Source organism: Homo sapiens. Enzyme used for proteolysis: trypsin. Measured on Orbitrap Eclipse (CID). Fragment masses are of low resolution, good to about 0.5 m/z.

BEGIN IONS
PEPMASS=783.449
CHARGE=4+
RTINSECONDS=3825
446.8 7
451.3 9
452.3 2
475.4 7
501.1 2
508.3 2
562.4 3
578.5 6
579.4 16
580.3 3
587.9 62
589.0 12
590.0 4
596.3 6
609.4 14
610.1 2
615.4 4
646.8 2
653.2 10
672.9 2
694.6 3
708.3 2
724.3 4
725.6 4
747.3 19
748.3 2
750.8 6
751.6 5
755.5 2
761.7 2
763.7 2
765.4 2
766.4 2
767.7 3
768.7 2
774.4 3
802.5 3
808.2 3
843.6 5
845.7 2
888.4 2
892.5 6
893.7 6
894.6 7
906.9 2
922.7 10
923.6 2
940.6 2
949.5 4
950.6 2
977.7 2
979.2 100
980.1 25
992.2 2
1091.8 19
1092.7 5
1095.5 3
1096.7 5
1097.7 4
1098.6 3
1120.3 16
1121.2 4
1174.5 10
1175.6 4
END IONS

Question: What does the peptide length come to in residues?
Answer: Peptide length = 20 residues.

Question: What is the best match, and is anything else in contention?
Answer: [+304.2071]-YYNK[+304.2071]PLLGQTGLPQGPSEQK[+304.2071]
Chance of being right: 0.99
Runners-up: n/a

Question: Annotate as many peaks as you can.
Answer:
979.2 b12++
587.9 y8++
1091.8 b14++
579.4 y2
1120.3 b15++
922.7 b11++
1174.5 y8
451.3 y1
892.5 y5
1175.6 y8 isotope
949.5 y6
580.3 y2 isotope
708.3 y3
950.6 y6 isotope
977.7 y16++
452.3 y1 isotope